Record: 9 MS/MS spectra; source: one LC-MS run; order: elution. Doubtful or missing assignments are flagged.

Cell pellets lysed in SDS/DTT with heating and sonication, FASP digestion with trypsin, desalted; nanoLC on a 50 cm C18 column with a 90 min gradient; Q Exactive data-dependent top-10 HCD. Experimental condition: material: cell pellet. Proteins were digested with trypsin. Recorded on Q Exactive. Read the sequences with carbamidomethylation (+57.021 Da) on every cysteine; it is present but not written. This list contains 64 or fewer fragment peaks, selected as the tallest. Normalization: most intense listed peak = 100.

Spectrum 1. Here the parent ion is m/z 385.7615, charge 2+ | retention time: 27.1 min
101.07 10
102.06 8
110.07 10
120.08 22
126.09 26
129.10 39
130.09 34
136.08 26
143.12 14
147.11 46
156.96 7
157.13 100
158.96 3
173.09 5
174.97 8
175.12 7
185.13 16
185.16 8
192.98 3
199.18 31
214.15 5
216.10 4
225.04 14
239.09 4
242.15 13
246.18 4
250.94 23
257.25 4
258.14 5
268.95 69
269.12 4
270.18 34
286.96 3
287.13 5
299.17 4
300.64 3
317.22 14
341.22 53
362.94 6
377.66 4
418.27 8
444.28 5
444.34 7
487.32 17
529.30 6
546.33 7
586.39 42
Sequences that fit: unknown
Measured neutral mass: 769.508 Da

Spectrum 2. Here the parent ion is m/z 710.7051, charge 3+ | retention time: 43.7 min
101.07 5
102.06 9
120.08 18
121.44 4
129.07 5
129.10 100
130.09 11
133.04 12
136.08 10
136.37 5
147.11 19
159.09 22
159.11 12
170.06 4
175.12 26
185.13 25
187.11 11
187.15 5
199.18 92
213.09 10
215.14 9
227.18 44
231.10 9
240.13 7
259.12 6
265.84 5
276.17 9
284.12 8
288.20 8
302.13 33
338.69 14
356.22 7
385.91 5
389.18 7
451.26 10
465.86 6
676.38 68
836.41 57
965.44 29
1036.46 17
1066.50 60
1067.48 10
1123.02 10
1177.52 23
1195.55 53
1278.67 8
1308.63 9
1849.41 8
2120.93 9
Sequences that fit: none found
Measured neutral mass: 2129.093 Da

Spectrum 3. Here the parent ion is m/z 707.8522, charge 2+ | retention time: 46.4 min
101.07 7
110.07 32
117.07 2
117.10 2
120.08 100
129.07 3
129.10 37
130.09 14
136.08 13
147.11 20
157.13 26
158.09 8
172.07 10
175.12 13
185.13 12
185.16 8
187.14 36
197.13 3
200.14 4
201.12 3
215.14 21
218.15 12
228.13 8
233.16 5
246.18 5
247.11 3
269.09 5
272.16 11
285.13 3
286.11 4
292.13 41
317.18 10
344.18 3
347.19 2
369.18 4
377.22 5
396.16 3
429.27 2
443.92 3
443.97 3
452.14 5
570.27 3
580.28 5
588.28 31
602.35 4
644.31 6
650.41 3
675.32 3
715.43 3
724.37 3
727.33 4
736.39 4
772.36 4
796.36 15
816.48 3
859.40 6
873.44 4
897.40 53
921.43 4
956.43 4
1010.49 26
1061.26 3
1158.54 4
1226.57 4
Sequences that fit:
#1 SGFIITSENYQR | more likely than not
Measured neutral mass: 1413.690 Da
Labelled peaks:
| m/z | ion |
|---|---|
| 101.07 | immonium Q |
| 117.07 | a2 |
| 120.08 | immonium F |
| 136.08 | immonium Y |
| 158.09 | y1-17 |
| 175.12 | y1 |
| 292.13 | b3 |
| 580.28 | y4 |
| 796.36 | y6 |
| 897.40 | y7 |
| 1010.49 | y8 |

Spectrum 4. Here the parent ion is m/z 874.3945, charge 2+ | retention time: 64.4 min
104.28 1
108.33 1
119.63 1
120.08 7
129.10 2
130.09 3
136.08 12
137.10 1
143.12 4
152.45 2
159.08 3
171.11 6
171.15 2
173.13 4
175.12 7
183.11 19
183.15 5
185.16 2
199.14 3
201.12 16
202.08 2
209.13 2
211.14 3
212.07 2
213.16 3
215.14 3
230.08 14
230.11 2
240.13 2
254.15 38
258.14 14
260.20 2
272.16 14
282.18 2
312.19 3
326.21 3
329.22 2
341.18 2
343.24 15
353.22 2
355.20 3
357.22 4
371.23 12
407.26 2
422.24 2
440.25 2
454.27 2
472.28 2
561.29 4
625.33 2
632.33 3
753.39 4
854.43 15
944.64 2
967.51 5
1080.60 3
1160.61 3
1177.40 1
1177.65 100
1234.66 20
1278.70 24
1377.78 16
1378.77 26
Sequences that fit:
#1 DNYTFDNFVAGEDLK | about even
Measured neutral mass: 1746.774 Da
Labelled peaks:
| m/z | ion |
|---|---|
| 120.08 | immonium F |
| 129.10 | y1-18 |
| 130.09 | y1-17 |
| 136.08 | immonium Y |
| 202.08 | a2 |
| 212.07 | b2-18 |
| 230.08 | b2 |
| 260.20 | y2 |
| 357.22 | y3-18 |
| 561.29 | y5 |
| 632.33 | y6 |
Likely interfering peptide: LSAVVTPLLTQYSSIR, 2+, precursor 874.50. Ions: y1 175.12, b2 201.12, b3 272.16, b4 371.23, y5 625.33, y6 753.39, y10 1177.65, y11 1278.70

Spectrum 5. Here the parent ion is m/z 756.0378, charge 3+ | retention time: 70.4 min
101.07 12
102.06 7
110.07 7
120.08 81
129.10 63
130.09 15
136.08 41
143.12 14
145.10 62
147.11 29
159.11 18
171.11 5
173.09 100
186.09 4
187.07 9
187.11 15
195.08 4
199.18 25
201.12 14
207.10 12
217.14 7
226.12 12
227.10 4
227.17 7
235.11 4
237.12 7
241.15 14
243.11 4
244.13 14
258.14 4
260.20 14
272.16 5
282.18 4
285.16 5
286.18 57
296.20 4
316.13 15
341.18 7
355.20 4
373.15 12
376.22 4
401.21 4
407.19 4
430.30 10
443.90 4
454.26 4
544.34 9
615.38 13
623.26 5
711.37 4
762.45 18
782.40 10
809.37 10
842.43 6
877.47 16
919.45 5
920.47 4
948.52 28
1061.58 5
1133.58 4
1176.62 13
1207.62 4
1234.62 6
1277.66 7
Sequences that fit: unidentified
Measured neutral mass: 2265.092 Da
A peptide near this m/z would explain some peaks: TALISVYDKTDIADFANGLIK, 3+, precursor 756.74. Ions: y1 147.11, b2 173.09, y2 260.20, b3 286.18, y4 430.30, y5 544.34, y6 615.38, y8 877.47, y9 948.52, y11 1176.62, b11 1207.62

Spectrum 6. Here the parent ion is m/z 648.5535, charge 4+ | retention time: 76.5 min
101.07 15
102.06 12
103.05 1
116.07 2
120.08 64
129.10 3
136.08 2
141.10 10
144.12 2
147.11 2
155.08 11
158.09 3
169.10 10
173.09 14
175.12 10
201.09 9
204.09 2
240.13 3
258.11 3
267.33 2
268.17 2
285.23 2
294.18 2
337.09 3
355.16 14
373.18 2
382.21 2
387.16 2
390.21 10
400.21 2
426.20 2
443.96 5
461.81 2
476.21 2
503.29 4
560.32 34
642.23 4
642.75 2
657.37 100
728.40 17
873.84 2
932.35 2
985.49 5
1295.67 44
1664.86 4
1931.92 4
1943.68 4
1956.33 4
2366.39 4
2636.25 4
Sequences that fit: unidentified
Measured neutral mass: 2590.185 Da

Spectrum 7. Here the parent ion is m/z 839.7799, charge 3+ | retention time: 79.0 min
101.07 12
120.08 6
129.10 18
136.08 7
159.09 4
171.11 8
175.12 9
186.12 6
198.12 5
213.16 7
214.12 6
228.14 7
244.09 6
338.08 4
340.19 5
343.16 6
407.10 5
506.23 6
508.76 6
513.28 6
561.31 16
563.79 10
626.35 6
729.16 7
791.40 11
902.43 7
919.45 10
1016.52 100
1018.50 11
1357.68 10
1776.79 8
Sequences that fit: unassigned
Measured neutral mass: 2516.318 Da

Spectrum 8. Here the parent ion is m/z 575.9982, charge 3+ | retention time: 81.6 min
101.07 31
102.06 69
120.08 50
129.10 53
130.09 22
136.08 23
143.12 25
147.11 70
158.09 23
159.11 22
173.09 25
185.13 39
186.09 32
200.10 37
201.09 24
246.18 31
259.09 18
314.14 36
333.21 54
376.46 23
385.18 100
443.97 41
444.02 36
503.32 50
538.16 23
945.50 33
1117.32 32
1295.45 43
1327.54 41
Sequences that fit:
#1 NAQAVIALAEELGLSVK | highly likely
Precursor mass error: +3.2 ppm
Protein match: UDP-N-acetylmuramoyl-tripeptide--D-alanyl-D-alanine ligase (murF, A0A0B7GQD6)
Measured neutral mass: 1724.973 Da
Labelled peaks:
| m/z | ion |
|---|---|
| 101.07 | immonium Q |
| 102.06 | immonium E |
| 129.10 | y1-18 |
| 130.09 | y1-17 |
| 147.11 | y1 |
| 158.09 | a2 |
| 186.09 | b2 |
| 246.18 | y2 |
| 314.14 | b3 |
| 333.21 | y3 |
| 385.18 | b4 |
| 503.32 | y5 |

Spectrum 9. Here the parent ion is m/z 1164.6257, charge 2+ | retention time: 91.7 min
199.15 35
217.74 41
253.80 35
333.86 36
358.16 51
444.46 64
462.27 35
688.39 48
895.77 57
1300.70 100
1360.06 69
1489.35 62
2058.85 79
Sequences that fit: unidentified
Measured neutral mass: 2327.237 Da